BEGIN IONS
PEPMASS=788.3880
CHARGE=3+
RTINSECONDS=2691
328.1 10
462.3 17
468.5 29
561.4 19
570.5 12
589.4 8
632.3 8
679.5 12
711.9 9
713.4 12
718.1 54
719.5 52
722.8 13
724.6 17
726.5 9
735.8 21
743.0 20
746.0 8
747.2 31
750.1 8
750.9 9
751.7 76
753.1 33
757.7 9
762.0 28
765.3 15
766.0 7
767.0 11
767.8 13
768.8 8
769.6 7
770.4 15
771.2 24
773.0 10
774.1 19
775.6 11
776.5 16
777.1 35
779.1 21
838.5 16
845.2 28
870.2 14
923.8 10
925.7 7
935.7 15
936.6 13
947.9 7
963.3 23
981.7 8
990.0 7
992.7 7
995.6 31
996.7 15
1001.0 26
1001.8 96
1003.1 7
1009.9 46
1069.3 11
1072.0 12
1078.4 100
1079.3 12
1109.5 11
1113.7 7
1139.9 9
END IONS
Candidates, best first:
#1 HAHGDQYKATDFVVDRAGTFK, secure, 99%
Modified residues: none
Intensity explained: 25%
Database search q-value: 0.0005
Species: Mus musculus
Precursor neutral mass: 2362.142 Da
Ion assignments:
mz,ion
328.1,b3-H2O
570.5,y10^2
679.5,y6
719.5,y19^3
735.8,b13^2
743.0,y20^3
776.5,b14-H2O^2 or y7-H2O
923.8,y16^2
992.7,y9
1009.9,y18^2
1078.4,y19^2
1109.5,b10
1113.7,y20^2

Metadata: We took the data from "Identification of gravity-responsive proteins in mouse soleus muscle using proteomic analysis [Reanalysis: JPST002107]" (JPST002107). Material from Mus musculus was analysed. Proteolysis: trypsin. Which instrument and fragmentation? LTQ Orbitrap Elite and CID. Fragment m/z values are accurate only to about 0.5.